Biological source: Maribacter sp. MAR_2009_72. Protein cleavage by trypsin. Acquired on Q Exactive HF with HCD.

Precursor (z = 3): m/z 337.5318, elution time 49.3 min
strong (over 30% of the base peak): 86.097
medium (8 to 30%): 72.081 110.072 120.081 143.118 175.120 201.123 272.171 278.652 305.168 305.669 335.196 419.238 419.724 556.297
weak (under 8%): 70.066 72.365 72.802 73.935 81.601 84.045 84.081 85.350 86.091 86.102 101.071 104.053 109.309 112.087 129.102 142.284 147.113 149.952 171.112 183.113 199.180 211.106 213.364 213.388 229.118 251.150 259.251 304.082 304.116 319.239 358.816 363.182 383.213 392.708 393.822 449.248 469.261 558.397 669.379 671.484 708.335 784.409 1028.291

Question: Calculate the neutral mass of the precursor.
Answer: 1009.574 Da, calculated as (m/z − 1.00728) × 3.

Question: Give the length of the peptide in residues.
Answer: 8 residues.

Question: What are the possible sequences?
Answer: IIDLHFPR
Match confidence: 99%

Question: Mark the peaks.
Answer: 70.066 is imm. P, 86.097 is imm. L/I, 110.072 is imm. H, 112.087 is imm. R-17, 120.081 is imm. F, 175.120 is y1, 199.180 is a2, 201.123 is internal ID-28, 229.118 is internal ID, 251.150 is internal LH, 272.171 is y2, 278.652 is y4(2+), 335.196 is y5(2+), 392.708 is y6(2+), 419.238 is y3, 449.248 is y7(2+), 556.297 is y4, 669.379 is y5, 784.409 is y6

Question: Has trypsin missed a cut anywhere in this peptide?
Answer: None were missed.

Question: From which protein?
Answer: Cell volume regulation protein A (SAMN05192540_3544, A0A1H4TQ82, Maribacter dokdonensis), residues 432 to 439.